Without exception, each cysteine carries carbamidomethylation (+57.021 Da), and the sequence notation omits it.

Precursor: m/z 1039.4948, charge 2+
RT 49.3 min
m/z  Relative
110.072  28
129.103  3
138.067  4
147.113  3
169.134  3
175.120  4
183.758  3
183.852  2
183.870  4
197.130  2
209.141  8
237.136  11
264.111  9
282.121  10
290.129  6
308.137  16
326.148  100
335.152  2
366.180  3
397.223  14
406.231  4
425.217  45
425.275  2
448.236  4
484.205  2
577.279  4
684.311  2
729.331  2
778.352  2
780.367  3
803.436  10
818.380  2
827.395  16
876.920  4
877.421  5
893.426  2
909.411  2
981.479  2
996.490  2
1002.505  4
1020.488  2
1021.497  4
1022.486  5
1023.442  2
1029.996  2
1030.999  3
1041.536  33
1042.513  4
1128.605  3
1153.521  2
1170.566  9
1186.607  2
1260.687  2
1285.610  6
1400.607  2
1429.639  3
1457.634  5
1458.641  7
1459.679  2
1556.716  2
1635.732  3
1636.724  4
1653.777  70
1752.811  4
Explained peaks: immonium H at 110.072, VP-CO internal at 169.134, y_1 at 175.120, VP internal at 197.130, HV-CO internal at 209.141, HV internal at 237.136, b_3-H2O at 308.137, b_3 at 326.148, y_2 at 335.152, a_4 at 397.223, b_4 at 425.217, y_3 at 448.236, PVGDD internal at 484.205, y_4 at 577.279, y_12^2 at 729.331, y_14-H2O^2 at 818.380, y_14^2 at 827.395, y_15^2 at 876.920, y_15^2 13C at 877.421, y_8 at 1042.513, y_9 at 1170.566, y_10 at 1285.610, y_11 at 1400.607, y_12 at 1457.634, y_12 13C at 1458.641, y_13 at 1556.716, y_14-H2O at 1635.732, y_14-NH3 at 1636.724, y_14 at 1653.777, y_15 at 1752.811
Candidate: STHVPVGDDQSQHLELCR
Assignment confidence: confident
Chemical formula: C85H136N28O31S
Calculated monoisotopic mass: 2076.9647 Da
Precursor error: +5.0 ppm
Protein match: Tryptophan--tRNA ligase, mitochondrial (MSW1, Q5AG80)
Neutral mass: 2076.975 Da
Order not shown by the fragments: S1-H3, S11-L14

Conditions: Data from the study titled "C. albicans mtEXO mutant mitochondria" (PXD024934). The sample was prepared from Candida albicans. Conditions of this sample: material: isolated mitochondria; extract: FASP trypsin digest. The digesting enzyme was trypsin. Instrument: LTQ Orbitrap Elite; fragmentation: HCD.